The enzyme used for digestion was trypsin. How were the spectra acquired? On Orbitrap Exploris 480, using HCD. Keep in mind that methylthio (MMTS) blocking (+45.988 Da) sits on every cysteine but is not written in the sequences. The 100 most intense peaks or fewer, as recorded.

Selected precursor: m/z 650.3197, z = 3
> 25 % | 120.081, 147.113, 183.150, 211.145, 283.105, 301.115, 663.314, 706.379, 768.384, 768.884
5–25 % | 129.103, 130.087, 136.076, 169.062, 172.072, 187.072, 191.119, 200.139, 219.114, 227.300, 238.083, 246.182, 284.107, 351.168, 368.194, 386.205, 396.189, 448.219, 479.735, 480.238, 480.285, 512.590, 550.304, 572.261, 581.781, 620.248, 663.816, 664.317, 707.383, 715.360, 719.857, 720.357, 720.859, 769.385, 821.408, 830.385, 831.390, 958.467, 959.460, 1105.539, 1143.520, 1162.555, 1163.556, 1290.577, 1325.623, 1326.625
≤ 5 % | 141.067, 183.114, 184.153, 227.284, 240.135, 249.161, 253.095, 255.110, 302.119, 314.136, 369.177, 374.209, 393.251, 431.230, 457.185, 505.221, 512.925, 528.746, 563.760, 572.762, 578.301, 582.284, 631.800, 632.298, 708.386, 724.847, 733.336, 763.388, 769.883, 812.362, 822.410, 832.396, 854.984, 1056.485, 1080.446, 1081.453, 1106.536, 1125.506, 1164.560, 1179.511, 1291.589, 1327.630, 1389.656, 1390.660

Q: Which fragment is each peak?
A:
y1+ +K 147.113
y2+ +V 246.182
y3+ +F 393.251
y4+ +S 480.285
y6+ +PE 706.379
y7+ +D 821.408
y8+ +H 958.467
y8++ 479.735
y9+ +F 1105.539
y10+ +G 1162.555
y10++ 581.781
y11+ +Y 1325.623
y11++ 663.314
y12++ +L 719.857
y13++ +P 768.384
b2+ +EG 187.072
b3+ +N 301.115
y1-H2O+ 129.103
y1-NH3+ 130.087
b2-H2O+ 169.062
b3-H2O+ 283.105
b4-H2O+ 396.189
internal GN 172.072
internal LP-CO 183.150
internal LP 211.145
internal HD 253.095
internal PES 314.136
internal PLY 374.209
internal PLYG 431.230
internal GFHD 457.185
internal YGFH 505.221
internal PLYGF 578.301
internal PLYGFH 715.360
imm(F) 120.081
imm(Y) 136.076
internal LP-CO isotope 184.153
b3-H2O+ isotope 284.107
b3+ isotope 302.119
y8++ isotope 480.238
y10++ isotope 582.284
y11++ isotope 663.816
y11++ 2nd isotope 664.317
y6+ isotope 707.383
y6+ 2nd isotope 708.386
y12++ isotope 720.357
y12++ 2nd isotope 720.859
y13++ isotope 768.884
y13++ 2nd isotope 769.385
y13++ 3rd isotope 769.883
y7+ isotope 822.410
y9+ isotope 1106.536
y10+ isotope 1163.556
y10+ 2nd isotope 1164.560
y11+ isotope 1326.625
y11+ 2nd isotope 1327.630

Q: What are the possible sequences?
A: EGNLPLYGFHDPESFVK, firm

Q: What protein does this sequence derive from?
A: 6-phosphogluconate dehydrogenase, decarboxylating 2 (PGD2, Q9FWA3), residues 51 to 67.

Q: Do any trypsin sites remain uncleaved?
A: Missed cleavages: none.